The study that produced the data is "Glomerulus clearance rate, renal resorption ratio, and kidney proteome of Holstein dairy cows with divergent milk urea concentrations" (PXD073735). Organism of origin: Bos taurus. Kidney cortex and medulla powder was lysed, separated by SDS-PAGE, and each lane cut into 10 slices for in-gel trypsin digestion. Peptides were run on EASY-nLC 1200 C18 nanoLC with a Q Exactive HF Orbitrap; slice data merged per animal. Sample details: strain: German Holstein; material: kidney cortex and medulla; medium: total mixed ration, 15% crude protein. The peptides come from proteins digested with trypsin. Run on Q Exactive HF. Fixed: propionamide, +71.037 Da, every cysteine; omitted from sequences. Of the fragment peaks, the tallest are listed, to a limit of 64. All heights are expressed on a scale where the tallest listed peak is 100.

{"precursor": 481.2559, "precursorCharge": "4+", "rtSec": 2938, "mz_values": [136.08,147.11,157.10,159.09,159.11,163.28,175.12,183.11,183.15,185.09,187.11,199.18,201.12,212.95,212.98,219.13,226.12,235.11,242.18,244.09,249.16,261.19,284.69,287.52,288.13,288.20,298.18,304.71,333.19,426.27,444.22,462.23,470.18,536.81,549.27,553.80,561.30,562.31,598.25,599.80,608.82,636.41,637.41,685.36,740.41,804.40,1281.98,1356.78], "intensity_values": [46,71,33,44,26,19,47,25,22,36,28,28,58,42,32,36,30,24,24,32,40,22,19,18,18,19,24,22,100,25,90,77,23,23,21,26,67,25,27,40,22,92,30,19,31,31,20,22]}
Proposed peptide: SPLKPLPQEDQQVEWK
Assignment confidence: confident, 99%
Other possibilities: nothing close
Chemical formula: C87H136N22O27; Calculated monoisotopic mass: 1920.9945 Da; Precursor mass error: -0.0 ppm; Intensity explained: 50%; Backbone bonds with an ion: 8 of 15; From protein: Lysophosphatidic acid phosphatase type 6 (ACP6, A6H757); Taxon: Bos taurus; Order taken from the database: S1-P2, P5-L6, P7-Q12
Peak identities: 147.11 [y1], 157.10 [a2], 159.09 [immonium W], 185.09 [b2], 226.12 [int(PQ)], 242.18 [int(LK)], 244.09 [int(DQ)], 298.18 [b3], 333.19 [y2], 426.27 [b4], 444.22 [y3-H2O], 462.23 [y3], 470.18 [int(PQED)], 561.30 [y4], 598.25 [int(PQEDQ)], 608.82 [b11-NH3²⁺], 636.41 [b6], 804.40 [y13-NH3²⁺]